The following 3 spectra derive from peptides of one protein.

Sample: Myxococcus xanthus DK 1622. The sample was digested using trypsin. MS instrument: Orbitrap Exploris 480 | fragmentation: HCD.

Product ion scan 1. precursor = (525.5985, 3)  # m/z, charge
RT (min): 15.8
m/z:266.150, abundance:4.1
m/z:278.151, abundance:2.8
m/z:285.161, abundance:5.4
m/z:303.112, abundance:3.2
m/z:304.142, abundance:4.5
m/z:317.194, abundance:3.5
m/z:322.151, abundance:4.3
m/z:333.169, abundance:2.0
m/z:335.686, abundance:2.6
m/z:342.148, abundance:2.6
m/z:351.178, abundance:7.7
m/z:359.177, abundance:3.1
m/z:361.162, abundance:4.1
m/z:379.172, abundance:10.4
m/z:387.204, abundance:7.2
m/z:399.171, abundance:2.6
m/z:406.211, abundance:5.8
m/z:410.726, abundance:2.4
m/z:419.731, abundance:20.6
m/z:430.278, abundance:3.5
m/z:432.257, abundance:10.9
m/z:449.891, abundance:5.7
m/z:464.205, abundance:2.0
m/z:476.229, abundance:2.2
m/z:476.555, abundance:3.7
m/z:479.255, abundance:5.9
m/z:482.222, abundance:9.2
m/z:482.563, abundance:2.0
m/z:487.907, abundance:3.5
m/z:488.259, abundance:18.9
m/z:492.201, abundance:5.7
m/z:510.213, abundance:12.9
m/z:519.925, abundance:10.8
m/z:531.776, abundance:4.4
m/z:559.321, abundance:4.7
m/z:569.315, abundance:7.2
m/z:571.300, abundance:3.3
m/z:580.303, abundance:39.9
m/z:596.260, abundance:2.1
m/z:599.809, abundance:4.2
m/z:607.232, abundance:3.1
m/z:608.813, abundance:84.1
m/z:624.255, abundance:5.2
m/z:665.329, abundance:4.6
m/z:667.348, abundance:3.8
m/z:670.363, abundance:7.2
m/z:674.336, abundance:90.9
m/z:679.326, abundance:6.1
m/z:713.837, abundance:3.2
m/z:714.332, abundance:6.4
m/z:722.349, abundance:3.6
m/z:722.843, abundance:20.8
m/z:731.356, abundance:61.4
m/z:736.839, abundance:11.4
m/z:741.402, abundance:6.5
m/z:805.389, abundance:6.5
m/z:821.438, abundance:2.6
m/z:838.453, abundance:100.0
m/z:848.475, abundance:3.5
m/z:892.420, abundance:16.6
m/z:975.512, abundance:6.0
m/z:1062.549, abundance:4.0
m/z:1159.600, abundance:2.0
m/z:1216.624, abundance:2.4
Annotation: 838.453 = y8, 674.336 = y13++, 608.813 = y12++, 731.356 = y14++, 580.303 = y11++, 722.843 = y14-NH3++, 419.731 = y8++, 488.259 = y9++, 432.257 = y4, 519.925 = precursor-NH3+++, 379.172 = GPSH internal, 569.315 = y5, 670.363 = y6, 741.402 = y7, 975.512 = y9, 479.255 = y9-H2O++, 406.211 = y12+++, 449.891 = y13+++, 285.161 = y5++, 665.329 = y13-H2O++, 304.142 = PSH-H2O internal, 531.776 = y10++, 322.151 = PSH internal, 599.809 = y12-H2O++, 1062.549 = y10, 722.349 = y14-H2O++, 487.907 = y14+++, 571.300 = y11-H2O++, 303.112 = NMG internal, 359.177 = b3, 335.686 = y6++, 342.148 = b3-NH3, 399.171 = b4-NH3, 1216.624 = y12, 410.726 = y8-H2O++, 1159.600 = y11
Likeliest peptide: INMGPSHPATHGTVR, probability 99%

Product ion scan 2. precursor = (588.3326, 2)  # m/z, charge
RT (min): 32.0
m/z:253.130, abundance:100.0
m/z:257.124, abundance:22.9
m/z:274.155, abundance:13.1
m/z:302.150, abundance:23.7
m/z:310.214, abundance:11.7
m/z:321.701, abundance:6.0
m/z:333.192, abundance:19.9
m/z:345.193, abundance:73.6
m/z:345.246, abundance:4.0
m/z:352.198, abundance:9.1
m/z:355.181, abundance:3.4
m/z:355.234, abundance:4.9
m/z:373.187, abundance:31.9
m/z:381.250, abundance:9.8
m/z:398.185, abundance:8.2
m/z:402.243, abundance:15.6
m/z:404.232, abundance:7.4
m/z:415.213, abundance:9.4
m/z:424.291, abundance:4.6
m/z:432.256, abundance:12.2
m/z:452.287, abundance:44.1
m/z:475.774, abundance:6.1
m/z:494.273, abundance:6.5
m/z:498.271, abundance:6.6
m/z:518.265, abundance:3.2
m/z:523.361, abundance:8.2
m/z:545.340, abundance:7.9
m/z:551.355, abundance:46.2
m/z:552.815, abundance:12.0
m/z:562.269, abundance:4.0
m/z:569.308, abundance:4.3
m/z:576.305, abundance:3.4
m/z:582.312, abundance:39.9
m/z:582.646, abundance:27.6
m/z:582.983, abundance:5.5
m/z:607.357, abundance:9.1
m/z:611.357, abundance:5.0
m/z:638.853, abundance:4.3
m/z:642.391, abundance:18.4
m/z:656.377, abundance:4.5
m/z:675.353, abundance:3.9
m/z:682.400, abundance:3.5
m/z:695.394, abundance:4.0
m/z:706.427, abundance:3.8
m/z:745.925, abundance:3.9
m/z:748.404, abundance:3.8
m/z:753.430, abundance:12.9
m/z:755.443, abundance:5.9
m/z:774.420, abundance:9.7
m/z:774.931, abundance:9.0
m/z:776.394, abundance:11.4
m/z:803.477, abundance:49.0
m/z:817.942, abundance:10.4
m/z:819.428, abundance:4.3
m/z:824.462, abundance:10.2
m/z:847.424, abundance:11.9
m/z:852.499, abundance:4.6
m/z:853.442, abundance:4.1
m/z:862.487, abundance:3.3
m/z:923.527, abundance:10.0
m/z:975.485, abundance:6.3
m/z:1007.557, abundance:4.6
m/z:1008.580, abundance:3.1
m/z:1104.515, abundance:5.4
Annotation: 253.130 = y2, 345.193 = a4, 803.477 = y8, 551.355 = PVLAAV internal, 452.287 = PVLAA internal, 373.187 = b4, 302.150 = PGF internal, 402.243 = y8++, 753.430 = b8, 552.815 = y11++, 310.214 = PVL internal, 824.462 = b9, 923.527 = b10, 381.250 = PVLA internal, 607.357 = y6, 352.198 = y3, 498.271 = PGFPV internal, 494.273 = y5, 475.774 = y9++, 611.357 = PGFPVL internal, 355.234 = VLAA internal, 569.308 = b6, 706.427 = y7
Likeliest peptide: APGFPVLAAVPH, probability 99%

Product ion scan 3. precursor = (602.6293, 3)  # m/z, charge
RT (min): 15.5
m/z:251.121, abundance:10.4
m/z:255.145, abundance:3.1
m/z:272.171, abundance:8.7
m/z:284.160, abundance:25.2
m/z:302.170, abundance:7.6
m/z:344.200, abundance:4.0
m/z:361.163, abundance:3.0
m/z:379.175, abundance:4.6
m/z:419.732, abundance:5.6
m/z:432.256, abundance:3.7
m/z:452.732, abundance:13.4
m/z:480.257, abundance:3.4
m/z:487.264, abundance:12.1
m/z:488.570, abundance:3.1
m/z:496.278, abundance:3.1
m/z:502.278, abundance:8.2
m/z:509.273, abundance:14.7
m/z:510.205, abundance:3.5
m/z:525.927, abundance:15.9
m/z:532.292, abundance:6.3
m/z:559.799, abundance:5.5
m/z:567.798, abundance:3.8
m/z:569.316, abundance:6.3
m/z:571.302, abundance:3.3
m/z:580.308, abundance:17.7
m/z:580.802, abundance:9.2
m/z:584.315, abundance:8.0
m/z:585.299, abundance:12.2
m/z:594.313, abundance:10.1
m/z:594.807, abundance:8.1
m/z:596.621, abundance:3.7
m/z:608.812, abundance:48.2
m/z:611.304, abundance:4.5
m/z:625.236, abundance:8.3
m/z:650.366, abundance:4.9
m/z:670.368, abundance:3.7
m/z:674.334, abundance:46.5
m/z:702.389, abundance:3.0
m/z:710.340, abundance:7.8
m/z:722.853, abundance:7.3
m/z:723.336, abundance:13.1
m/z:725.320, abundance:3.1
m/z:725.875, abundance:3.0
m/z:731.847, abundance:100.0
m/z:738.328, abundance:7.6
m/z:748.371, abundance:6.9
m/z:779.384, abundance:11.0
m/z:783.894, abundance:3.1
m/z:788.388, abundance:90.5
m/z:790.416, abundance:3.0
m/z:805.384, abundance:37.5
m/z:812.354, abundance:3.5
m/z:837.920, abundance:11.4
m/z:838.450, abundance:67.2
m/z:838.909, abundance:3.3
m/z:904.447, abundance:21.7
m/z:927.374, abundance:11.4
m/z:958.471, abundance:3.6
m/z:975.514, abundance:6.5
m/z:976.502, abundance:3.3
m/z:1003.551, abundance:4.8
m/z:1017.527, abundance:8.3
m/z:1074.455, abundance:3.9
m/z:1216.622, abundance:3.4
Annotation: 731.847 = y14++, 788.388 = y15++, 838.450 = y8, 608.812 = y12++, 674.334 = y13++, 580.308 = y11++, 525.927 = y15+++, 723.336 = y14-NH3++, 837.920 = y16++, 779.384 = y15-H2O++, 722.853 = y14-H2O++, 975.514 = y9, 569.316 = y5, 419.732 = y8++, 379.175 = GPSH internal, 344.200 = b3, 596.621 = precursor-H2O+++, 670.368 = y6, 432.256 = y4, 1216.622 = y12, 571.302 = y11-H2O++
Likeliest peptide: MVIN[Deamidated]MGPSHPATHGTVR, probability 99%

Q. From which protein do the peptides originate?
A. NADH-quinone oxidoreductase subunit D (nuoD, Q1D8S7).

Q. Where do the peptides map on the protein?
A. MVINMGPSHPATHGTVR (32-48), INMGPSHPATHGTVR (34-48), APGFPVLAAVPH (378-389).

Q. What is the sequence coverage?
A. Residue count: 29 covered of 415 total (7%).